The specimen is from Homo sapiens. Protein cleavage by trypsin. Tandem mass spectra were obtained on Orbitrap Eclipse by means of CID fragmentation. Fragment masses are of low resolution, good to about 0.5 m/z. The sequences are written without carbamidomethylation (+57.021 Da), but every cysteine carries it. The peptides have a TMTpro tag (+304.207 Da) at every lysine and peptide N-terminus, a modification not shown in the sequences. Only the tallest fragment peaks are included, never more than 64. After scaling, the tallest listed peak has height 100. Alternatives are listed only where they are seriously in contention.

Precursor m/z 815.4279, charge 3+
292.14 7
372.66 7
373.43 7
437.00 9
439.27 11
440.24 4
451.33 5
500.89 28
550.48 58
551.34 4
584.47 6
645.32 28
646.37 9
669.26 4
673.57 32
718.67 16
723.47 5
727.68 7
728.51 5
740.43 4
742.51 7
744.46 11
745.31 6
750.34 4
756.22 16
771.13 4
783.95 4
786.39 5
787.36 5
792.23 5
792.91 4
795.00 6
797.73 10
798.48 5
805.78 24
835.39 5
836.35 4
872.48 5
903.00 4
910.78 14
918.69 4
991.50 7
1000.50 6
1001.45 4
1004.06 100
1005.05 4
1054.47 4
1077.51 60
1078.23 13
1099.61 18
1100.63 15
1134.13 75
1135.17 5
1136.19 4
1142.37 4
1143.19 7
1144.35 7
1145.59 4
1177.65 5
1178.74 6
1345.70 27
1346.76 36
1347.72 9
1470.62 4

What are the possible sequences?
GGPEVQQVPAGERPLWFIC (secure, 99%)

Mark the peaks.
1077.51 = b17++; 550.48 = b8++; 673.57 = y11++; 645.32 = b4; 500.89 = b7++; 1345.70 = y11; 805.78 = b13++; 1099.61 = b8; 718.67 = b12-H2O++; 1100.63 = b8 isotope; 910.78 = b15++; 439.27 = y3; 744.46 = b5; 437.00 = b6++; 646.37 = b4 isotope; 292.14 = y2; 991.50 = y7; 1178.74 = b9-H2O; 745.31 = b5 isotope; 1000.50 = b7; 872.48 = b6; 1177.65 = y9; 835.39 = y6; 1001.45 = b7 isotope; 440.24 = y3 isotope